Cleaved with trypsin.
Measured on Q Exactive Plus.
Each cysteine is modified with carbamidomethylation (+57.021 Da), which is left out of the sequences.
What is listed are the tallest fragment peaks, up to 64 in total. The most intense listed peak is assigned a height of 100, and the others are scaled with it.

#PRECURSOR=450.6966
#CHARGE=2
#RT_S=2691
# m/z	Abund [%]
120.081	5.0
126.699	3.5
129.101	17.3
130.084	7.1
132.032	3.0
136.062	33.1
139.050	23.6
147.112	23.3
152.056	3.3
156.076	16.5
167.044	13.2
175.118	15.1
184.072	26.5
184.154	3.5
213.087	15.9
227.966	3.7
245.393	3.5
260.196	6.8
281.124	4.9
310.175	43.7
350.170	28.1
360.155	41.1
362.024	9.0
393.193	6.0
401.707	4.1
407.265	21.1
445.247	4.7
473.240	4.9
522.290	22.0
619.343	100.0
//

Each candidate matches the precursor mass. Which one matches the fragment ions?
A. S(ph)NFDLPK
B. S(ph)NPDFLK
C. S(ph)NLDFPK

Candidate B: S(ph)NPDFLK. b and y ions matched: 3 for A, 6 for B and 3 for C.

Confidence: 99%
Matched peaks:
120.081  imm F
129.101  y1-H2O
130.084  y1-NH3
147.112  y1
184.072  b2-H3PO4
213.087  PD internal
260.196  y2
281.124  b3-H3PO4
310.175  y5^2
360.155  PDF internal
401.707  parent-H3PO4^2
407.265  y3
473.240  PDFL internal
522.290  y4
619.343  y5